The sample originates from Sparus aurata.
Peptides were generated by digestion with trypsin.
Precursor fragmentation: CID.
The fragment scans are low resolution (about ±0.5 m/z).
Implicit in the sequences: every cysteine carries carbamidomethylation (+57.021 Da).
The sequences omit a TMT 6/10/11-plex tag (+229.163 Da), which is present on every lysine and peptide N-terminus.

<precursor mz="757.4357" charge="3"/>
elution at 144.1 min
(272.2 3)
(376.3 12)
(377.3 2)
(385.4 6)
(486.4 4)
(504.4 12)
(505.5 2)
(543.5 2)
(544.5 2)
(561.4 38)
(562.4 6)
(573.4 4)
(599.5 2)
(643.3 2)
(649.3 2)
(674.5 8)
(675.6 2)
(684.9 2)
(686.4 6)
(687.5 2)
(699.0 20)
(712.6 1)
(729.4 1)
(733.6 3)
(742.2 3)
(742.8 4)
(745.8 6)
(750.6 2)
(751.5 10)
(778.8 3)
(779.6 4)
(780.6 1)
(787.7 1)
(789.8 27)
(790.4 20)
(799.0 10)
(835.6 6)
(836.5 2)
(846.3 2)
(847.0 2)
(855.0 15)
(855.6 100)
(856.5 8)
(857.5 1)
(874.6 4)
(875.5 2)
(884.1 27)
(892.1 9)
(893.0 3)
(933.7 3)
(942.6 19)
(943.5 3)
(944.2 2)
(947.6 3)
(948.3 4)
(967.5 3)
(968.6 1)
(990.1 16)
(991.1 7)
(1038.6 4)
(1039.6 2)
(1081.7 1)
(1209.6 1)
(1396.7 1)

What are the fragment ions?
855.6	b15²⁺
561.4	y3
884.1	b16²⁺
699.0	b12²⁺
376.3	y1
504.4	y2
751.5	prec-H2O³⁺
799.0	b14²⁺
674.5	y4
686.4	b4
562.4	y3 isotope
874.6	y6
486.4	y2-H2O
1038.6	b8
733.6	b13-H2O²⁺
947.6	y17-H2O²⁺
967.5	b7
505.5	y2 isotope
675.6	y4 isotope
687.5	b4 isotope
875.5	y6 isotope
1039.6	b8 isotope
377.3	y1 isotope
968.6	b7 isotope

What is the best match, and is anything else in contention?
EDVLPALASDGVSLLGQK
Conf.: very high